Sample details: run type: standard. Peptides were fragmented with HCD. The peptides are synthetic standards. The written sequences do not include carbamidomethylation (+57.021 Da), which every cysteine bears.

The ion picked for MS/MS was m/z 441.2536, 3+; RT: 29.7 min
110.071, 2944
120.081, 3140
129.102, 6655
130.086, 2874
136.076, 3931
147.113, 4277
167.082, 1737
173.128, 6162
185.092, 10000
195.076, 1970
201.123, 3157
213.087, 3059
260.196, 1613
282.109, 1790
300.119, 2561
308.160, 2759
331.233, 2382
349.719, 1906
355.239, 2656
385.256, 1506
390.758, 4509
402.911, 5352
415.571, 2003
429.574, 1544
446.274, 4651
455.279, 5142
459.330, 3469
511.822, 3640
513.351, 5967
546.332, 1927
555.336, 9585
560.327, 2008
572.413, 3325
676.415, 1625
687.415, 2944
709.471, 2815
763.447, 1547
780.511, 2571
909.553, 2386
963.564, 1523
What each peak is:
| m/z | ion |
|---|---|
| 147.113 | y1 +K |
| 260.196 | y2 +L |
| 331.233 | y3 +A |
| 459.330 | y4 +K |
| 572.413 | y5 +I |
| 709.471 | y6 +H |
| 355.239 | y6²⁺ |
| 780.511 | y7 +A |
| 390.758 | y7²⁺ |
| 909.553 | y8 +E |
| 455.279 | y8²⁺ |
| 511.822 | y9²⁺ +L |
| 555.336 | y10²⁺ +S |
| 402.911 | y11³⁺ +P |
| 213.087 | b2 +DP |
| 300.119 | b3 +S |
| 129.102 | y1-H2O |
| 130.086 | y1-NH3 |
| 446.274 | y8-H2O²⁺ |
| 546.332 | y10-H2O²⁺ |
| 195.076 | b2-H2O |
| 282.109 | b3-H2O |
| 185.092 | a2 |
| 173.128 | SL-CO internal |
| 201.123 | SL internal |
| 110.071 | imm. H |
Likeliest peptide: DPSLEAHIKALK, probability 99%
Monoisotopic mass: 1320.7402 Da
Mass error: -0.9 ppm
Matched intensity: 75%
Bond coverage: 11 of 11
Observed mass: 1320.739 Da